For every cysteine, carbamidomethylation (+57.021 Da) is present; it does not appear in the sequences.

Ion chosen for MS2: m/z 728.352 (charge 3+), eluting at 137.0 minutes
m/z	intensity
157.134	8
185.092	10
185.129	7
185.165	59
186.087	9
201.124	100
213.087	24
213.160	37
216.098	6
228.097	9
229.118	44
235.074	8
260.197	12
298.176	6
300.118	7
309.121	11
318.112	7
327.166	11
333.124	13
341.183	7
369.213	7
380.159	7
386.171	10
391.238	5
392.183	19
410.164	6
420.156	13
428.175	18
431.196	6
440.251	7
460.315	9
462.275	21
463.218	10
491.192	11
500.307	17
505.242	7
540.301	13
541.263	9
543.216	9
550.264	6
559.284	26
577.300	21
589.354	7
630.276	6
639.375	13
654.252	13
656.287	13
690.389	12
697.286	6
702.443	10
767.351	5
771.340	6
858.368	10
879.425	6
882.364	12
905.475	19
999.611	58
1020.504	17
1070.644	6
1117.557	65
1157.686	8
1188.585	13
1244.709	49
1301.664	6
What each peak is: 260.197 y2 +IK | 391.238 y3 +M | 462.275 y4 +A | 577.300 y5 +D | 690.389 y6 +I | 905.475 y8 +SQ | 1020.504 y9 +D | 1117.557 y10 +P | 559.284 y10²⁺ | 1188.585 y11 +A | 1301.664 y12 +I | 229.118 b2 +DL | 392.183 b3 +Y | 463.218 b4 +A | 697.286 b6 +SM(+15.99) | 882.364 b8 +GQ | 201.124 a2 | 157.134 IA-CO internal | 185.092 PD-CO internal | 185.129 IA internal | 186.087 GQ internal | 213.087 PD internal | 216.098 SQ internal | 235.074 SM(+15.99) internal | 300.118 PDS internal | 318.112 DAM internal | 333.124 M(+15.99)GQ internal | 420.156 SM(+15.99)GQ internal | 428.175 PDSQ internal | 431.196 IDAM internal | 541.263 PDSQI internal | 656.287 PDSQID internal
Suggested sequence: DLYASM(+15.99)GQIAPDSQIDAMIK (99%)
Mods: oxidation on M6 | Observed mass: 2182.034 Da | Order not shown by the fragments: D1-L2, S5-M6, G7-Q8, S13-Q14, I19-K20

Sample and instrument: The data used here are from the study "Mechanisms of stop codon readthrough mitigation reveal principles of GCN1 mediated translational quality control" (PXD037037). Species listed for the study: Caenorhabditis elegans and Homo sapiens. Proteins were digested with trypsin. MS/MS on Q Exactive HF, fragmentation by HCD.